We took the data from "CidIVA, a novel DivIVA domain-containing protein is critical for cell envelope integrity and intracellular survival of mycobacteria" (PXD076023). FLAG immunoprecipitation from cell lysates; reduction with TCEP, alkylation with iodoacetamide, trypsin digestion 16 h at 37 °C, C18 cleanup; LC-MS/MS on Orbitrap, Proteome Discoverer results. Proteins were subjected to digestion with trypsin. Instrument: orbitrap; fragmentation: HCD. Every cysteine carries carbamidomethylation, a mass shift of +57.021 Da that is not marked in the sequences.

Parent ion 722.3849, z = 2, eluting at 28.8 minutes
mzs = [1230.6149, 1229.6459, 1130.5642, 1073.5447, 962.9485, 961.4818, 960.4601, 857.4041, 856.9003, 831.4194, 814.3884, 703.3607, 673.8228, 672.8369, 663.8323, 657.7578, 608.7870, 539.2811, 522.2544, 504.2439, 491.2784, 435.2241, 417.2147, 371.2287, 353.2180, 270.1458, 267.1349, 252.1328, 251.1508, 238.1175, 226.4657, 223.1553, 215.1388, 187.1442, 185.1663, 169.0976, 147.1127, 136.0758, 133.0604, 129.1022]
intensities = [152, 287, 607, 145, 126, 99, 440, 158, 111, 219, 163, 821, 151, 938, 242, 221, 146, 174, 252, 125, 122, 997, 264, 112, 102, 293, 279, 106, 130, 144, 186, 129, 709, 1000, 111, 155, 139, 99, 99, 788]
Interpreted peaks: 147.11 -> y1 +K; 491.28 -> y5; 703.36 -> y7 +PD; 831.42 -> y8 +Q; 960.46 -> y9 +E; 1073.54 -> y10 +L; 1130.56 -> y11 +G; 1229.65 -> y12 +V; 215.14 -> b2 +TI; 371.23 -> b4 +VG; 129.10 -> y1-H2O; 814.39 -> y8-NH3; 353.22 -> b4-H2O; 187.14 -> a2
Rank 1: TIVGLEQPDSGTVK [firm, 99%]
Chemical formula: C62H106N16O23
Calculated monoisotopic mass: 1442.7617 Da
Precursor mass error: -4.4 ppm
Matched intensity: 49%
Backbone bonds with an ion: 8 of 13
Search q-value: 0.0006
Precursor neutral mass: 1442.755 Da
Stretches of unproven order: T1-I2, P8-D9, S10-V13